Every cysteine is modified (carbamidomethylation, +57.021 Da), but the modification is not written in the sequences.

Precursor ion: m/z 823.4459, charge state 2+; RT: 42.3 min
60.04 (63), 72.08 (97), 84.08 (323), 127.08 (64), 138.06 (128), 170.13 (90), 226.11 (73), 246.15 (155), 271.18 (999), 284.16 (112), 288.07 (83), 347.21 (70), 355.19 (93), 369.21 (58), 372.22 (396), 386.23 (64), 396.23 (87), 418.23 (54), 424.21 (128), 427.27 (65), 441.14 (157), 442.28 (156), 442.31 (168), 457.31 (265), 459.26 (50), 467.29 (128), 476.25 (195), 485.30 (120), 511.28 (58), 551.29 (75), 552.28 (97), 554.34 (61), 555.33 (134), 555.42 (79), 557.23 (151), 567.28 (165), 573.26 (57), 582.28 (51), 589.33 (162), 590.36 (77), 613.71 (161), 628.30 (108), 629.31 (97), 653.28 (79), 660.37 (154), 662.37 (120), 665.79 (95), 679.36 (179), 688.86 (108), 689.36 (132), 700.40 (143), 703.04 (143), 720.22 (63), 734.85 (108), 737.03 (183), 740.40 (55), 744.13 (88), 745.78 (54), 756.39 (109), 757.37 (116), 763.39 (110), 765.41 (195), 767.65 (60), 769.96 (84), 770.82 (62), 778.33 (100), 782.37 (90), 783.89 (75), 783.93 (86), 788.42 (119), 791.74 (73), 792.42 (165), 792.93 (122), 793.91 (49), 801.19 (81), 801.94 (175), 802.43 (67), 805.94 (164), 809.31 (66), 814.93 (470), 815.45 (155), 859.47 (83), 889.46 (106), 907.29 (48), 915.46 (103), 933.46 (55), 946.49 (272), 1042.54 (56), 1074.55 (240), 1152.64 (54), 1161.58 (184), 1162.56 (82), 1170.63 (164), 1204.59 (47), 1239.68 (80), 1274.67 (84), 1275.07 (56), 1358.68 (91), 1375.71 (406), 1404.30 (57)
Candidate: (carb)-VKTISQGTGAAIETAR - likely or VK(carb)TISQGTGAAIETAR - long shot
Too few site-determining ions to place the modification firmly.
Identified fragments (first sequence): 60.04 is S immonium, 72.08 is V immonium, 246.15 is y2, 271.18 is b2, 347.21 is y3, 355.19 is b3-NH3, 372.22 is b3, 457.31 is a4, 467.29 is b4-H2O, 476.25 is y4, 485.30 is b4, 554.34 is b5-H2O, 589.33 is y5, 629.31 is y13-NH3 2+, 660.37 is y6, 679.36 is y14-H2O 2+, 700.40 is b6, 740.40 is b7-NH3, 788.42 is y8, 814.93 is precursor-NH3 2+, 889.46 is y9, 946.49 is y10, 1074.55 is y11, 1152.64 is b12-H2O, 1161.58 is y12, 1170.63 is b12, 1274.67 is y13, 1358.68 is y14-NH3, 1375.71 is y14

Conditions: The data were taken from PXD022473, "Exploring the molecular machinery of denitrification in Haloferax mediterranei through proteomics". The sample was sourced from Haloferax mediterranei ATCC 33500. Sample conditions: strain: R-4 (ATCC 33500); material: membrane fraction (detergent micelles); genotype: wild type; treatment: anaerobic with 50 mM nitrate (denitrifying); time: 6 days anaerobic incubation; medium: 20% salt water with 0.5% yeast extract; extract: Triton X-100 solubilised membrane proteins; method: reversed-phase peptide LC, positive ESI QTOF, Auto MS/MS. Digested with trypsin. Fragmented by CID.